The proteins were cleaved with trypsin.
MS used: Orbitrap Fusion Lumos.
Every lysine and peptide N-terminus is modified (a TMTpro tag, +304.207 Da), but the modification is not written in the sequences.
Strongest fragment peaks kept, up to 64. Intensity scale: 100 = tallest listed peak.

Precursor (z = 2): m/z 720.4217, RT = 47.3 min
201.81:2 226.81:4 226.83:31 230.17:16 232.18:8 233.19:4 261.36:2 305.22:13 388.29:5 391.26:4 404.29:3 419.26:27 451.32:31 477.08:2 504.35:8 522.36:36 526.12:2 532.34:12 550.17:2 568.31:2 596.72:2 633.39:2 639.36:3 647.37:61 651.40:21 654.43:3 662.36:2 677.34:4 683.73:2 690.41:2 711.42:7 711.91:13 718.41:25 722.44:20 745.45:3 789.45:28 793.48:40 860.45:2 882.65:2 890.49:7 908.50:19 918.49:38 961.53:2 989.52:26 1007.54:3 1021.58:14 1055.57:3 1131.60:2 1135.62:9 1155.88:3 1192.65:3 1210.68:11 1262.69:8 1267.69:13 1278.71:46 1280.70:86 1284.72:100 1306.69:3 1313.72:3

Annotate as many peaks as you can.
y1 451.32, y2 522.36, y3 651.40, y4 722.44, y5 793.48, y6 908.50, y7 1021.58, b1 419.26, b2 532.34, b3 647.37, b4 718.41, b5 789.45, b6 918.49, b7 989.52, y3-H2O 633.39, y6-H2O 890.49, a1 391.26, a2 504.35, a4 690.41, a7 961.53, parent-H2O^2 711.42, parent-NH3^2 711.91, tag ion 305.22

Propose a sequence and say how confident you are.
- NLDAAEAK (99%)

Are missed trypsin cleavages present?
Missed cleavages: none.

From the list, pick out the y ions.
y1, y2, y3, y4, y5, y6 and y7.